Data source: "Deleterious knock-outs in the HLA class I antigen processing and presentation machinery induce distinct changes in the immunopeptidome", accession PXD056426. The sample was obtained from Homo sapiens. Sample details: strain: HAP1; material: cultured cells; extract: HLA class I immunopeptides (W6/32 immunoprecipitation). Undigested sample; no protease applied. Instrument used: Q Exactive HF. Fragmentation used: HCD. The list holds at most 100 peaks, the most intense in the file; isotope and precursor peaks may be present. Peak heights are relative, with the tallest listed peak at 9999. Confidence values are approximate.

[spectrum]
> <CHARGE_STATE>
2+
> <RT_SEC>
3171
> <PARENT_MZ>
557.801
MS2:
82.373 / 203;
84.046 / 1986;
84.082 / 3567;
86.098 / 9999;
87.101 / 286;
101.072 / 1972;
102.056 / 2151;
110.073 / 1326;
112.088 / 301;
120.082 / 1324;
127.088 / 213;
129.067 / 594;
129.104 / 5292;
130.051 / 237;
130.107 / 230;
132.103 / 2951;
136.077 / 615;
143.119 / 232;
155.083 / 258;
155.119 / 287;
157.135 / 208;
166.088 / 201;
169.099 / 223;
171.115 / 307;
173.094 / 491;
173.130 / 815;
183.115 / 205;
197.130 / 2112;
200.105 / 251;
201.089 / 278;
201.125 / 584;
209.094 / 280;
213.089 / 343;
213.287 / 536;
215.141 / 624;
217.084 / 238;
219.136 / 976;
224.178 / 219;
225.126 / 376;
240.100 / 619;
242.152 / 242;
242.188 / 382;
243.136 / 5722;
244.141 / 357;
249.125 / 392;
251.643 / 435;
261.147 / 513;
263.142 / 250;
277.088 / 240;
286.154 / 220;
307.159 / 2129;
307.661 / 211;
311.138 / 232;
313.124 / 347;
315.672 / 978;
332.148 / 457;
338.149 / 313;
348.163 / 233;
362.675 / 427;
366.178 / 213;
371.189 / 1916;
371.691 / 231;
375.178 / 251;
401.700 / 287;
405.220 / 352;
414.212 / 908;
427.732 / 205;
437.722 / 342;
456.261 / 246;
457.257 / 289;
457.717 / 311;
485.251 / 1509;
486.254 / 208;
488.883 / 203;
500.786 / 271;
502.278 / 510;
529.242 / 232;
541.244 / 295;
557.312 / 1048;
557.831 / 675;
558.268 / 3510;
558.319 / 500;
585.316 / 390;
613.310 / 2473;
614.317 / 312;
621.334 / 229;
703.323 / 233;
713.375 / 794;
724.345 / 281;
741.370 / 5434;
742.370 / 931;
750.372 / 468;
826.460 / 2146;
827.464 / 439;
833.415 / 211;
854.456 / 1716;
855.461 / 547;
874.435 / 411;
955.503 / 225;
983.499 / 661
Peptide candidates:
  REQAQQIEL	near certain, 99%
Elemental formula: C46H79N15O17
Matched intensity: 57%
Bonds covered: 7 of 8
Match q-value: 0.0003
From protein: Presequence protease, mitochondrial (PITRM1, Q5JRX3)
Position in protein: 633-641
Species: Homo sapiens
Order not fixed by the main ion series: R1-E2
Identified fragments: 132.103 = y1; 261.147 = y2; 286.154 = b2; 414.212 = b3; 485.251 = b4; 613.310 = b5; 307.159 = b5++; 741.370 = b6; 371.189 = b6++; 854.456 = b7; 427.732 = b7++; 983.499 = b8; 243.136 = y2-H2O; 724.345 = b6-NH3; 362.675 = b6-NH3++; 457.257 = a4; 585.316 = a5; 713.375 = a6; 826.460 = a7; 955.503 = a8; 200.105 = QA internal; 242.152 = QI internal; 84.046 = imm. E-H2O; 86.098 = imm. L/I; 101.072 = imm. Q; 102.056 = imm. E; 112.088 = imm. R-NH3; 87.101 = imm. L/I M+1; 244.141 = y2-H2O M+1; 307.661 = b5++ M+1; 371.691 = b6++ M+1; 486.254 = b4 M+1; 614.317 = b5 M+1; 742.370 = b6 M+1; 827.464 = a7 M+1; 855.461 = b7 M+1